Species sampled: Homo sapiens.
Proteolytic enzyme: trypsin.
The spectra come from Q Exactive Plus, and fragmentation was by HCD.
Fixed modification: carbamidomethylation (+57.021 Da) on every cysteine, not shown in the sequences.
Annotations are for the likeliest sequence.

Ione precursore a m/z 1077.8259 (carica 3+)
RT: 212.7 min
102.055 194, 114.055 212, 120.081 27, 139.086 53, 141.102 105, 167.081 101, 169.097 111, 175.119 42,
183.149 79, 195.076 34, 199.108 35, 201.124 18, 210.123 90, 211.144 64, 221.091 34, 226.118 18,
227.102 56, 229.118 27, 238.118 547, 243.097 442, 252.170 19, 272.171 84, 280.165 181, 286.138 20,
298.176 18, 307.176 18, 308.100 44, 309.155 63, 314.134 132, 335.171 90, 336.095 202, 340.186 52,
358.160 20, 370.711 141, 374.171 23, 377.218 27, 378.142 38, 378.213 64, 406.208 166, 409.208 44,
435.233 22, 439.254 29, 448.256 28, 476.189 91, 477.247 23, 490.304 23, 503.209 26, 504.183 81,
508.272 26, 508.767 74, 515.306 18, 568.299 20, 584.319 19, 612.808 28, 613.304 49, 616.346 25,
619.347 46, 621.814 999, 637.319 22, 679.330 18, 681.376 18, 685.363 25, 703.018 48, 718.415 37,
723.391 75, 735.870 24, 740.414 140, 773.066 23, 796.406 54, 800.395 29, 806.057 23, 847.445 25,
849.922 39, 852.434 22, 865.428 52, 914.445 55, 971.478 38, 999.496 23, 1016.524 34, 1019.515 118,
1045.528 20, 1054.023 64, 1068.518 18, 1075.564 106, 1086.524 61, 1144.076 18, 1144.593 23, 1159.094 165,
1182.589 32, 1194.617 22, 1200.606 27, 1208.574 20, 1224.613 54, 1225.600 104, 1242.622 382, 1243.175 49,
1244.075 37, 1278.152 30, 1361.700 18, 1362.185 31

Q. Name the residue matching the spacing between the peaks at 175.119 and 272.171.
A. Peak-to-peak difference 97.052; matches proline (P), residue mass 97.053.

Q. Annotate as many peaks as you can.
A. E immonium 102.06, b1 114.06, F immonium 120.08, internal AP-CO 141.10, internal AP 169.10, y1 175.12, internal PL-CO 183.15, internal PE-CO 199.11, internal EV-CO 201.12, internal PL 211.14, internal PQ 226.12, internal PE 227.10, internal EV 229.12, b2 243.10, y2 272.17, a3 286.14, b3 314.13, internal PAS[Phospho] 336.10, internal PLE 340.19, internal EVE 358.16, y6 2+ 370.71, internal PEF 374.17, internal PLS[Phospho] 378.14, y7 2+ 435.23, internal PLEV 439.25, internal PAS[Phospho]PA 504.18, y8 2+ 508.77, y4 515.31, internal PLEVE 568.30, y10-H2O 2+ 612.81, y10-NH3 2+ 613.30, y10 2+ 621.81, y11 2+ 679.33, internal PLEVEL 681.38, y6-NH3 723.39, y12 2+ 735.87, y6 740.41, y13 2+ 800.40, y14 2+ 849.92, y7-NH3 852.43, y15 2+ 914.45, y8-NH3 999.50, y8 1016.52, y17 2+ 1019.52, y18-H3PO4 2+ 1054.02, y20-H3PO4 2+ 1159.09, y21-H3PO4 2+ 1194.62, y10-H2O 1224.61, y10-NH3 1225.60, y10 1242.62

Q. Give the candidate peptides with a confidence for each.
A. [Acetyl]-AEAPAS[Phospho]PAPLS[Phospho]PLEVELDPEFEPQSRPR
Estimated confidence: firm, 99%

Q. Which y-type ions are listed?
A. y1, y2, y4, y6, y7, y8, y10, y11, y12, y13, y14, y15 and y17.